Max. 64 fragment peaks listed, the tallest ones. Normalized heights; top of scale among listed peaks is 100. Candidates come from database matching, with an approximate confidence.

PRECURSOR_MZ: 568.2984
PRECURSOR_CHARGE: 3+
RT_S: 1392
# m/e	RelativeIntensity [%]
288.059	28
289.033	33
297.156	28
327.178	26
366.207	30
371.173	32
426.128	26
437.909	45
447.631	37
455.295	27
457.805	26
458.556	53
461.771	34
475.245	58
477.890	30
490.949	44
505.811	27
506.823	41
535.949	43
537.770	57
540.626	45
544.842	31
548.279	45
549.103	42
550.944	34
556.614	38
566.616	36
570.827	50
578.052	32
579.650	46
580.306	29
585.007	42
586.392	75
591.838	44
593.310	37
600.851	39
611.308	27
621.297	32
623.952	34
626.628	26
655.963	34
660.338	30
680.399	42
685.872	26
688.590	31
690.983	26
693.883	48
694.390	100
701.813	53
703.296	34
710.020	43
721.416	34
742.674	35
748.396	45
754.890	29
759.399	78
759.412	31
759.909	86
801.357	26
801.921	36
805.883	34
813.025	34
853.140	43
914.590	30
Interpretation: GQMGEDGNSIKVNLIK
Certainty: high
Calculated monoisotopic mass: 1701.8720 Da; Error: +0.8 ppm; Bond coverage: 5 of 15; Neutral mass: 1701.873 Da; Order not shown by the fragments: G1-Q2, G4-E5, D6-N8, S9-K11, V12-K16
Assigned peaks:
- 457.805: y8++
- 586.392: y5
- 600.851: y11++
- 693.883: y13++
- 759.399: y14++

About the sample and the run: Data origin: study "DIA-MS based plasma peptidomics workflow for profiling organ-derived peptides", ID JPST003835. Derived from Mus musculus. Sample details: material: cerebellum; extract: endogenous peptide extract. Digestion enzyme: none used. Instrument of acquisition: timsTOF HT.